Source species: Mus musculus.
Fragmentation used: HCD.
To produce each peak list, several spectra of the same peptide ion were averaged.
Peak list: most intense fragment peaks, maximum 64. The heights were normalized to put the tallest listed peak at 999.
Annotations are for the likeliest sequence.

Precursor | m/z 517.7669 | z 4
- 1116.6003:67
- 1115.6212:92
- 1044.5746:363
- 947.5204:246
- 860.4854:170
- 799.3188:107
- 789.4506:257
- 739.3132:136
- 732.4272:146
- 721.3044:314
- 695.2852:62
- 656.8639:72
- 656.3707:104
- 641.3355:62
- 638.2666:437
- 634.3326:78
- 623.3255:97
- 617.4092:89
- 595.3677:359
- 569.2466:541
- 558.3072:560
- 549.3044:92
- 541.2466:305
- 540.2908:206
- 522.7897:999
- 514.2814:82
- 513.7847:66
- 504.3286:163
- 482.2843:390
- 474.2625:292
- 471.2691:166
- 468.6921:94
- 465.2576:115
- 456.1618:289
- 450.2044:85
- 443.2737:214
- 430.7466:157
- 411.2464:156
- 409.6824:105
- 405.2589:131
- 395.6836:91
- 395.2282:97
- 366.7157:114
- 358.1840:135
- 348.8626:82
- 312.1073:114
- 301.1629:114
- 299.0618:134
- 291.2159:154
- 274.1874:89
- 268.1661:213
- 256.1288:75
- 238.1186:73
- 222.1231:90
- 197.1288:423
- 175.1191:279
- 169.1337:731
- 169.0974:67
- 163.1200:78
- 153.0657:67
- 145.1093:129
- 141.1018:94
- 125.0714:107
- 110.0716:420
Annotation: 110.07 [Imm-H]; 141.10 [int AP-CO]; 145.11 [cleaved tag]; 169.10 [int AP]; 169.13 [int PV-CO]; 175.12 [y1]; 197.13 [int PV]; 238.12 [int APS-H2O]; 256.13 [int APS]; 268.17 [int PVA]; 274.19 [y2]; 301.16 [b2-H3PO4]; 312.11 [b1]; 348.86 [y10+++]; 358.18 [b3-H3PO4]; 366.72 [y6++]; 395.23 [y7++]; 411.25 [y3]; 430.75 [y8++]; 450.20 [int PSAGH]; 456.16 [b3]; 465.26 [y4-NH3]; 471.27 [b4-H3PO4]; 474.26 [y9++]; 482.28 [y4]; 513.78 [y10-H2O++]; 514.28 [y10-NH3++]; 522.79 [y10++]; 541.25 [a4]; 549.30 [y11-H2O++]; 558.31 [y11++]; 569.25 [b4]; 595.37 [y5]; 638.27 [b5-H2O]; 656.37 [y13++]; 656.86 [y13++ isotope]; 732.43 [y6]; 739.31 [b6-H2O]; 789.45 [y7]; 860.49 [y8]; 947.52 [y9]; 1044.57 [y10]
Putative IDs:
1) (itraq4)-S(ph)SGLSTPVAPSAGHLAHVR	60%
2) (itraq4)-SS(ph)GLSTPVAPSAGHLAHVR	40%
Protein match: KN motif and ankyrin repeat domain-containing protein 2 (Kank2, Q8BX02) | Residues: 173-191 | Protein's organism: Mus musculus